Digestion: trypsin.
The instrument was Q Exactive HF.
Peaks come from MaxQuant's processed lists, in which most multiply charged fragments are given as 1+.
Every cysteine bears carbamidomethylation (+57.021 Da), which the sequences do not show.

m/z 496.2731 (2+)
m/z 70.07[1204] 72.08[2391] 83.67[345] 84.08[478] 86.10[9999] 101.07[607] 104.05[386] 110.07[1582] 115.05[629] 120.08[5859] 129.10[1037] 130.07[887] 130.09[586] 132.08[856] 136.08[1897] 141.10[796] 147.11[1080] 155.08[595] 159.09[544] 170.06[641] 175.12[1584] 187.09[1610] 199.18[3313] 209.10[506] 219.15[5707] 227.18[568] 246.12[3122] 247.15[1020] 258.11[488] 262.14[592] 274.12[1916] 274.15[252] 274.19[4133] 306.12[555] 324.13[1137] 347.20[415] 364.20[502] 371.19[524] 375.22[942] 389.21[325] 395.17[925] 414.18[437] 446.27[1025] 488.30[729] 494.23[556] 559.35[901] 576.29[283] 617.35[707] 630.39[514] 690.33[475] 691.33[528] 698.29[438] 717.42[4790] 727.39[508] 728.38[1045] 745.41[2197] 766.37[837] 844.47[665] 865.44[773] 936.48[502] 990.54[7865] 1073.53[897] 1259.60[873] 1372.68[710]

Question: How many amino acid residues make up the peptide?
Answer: Peptide length = 8 residues.

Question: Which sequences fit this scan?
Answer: {"FVQEILDK": "90%"}

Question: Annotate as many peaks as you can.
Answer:
147.11: y1 +K
262.14: y2 +D
375.22: y3 +L
488.30: y4 +I
617.35: y5 +E
745.41: y6 +Q
844.47: y7 +V
247.15: b2 +FV
129.10: y1-H2O
130.09: y1-NH3
727.39: y6-H2O
728.38: y6-NH3
364.20: y6-H2O++
219.15: a2
347.20: a3
371.19: QEI internal
72.08: immonium V
84.08: immonium K-NH3
86.10: immonium L/I
101.07: immonium Q
120.08: immonium F

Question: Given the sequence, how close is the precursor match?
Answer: Computed m/z 496.2766, giving -7.0 ppm error.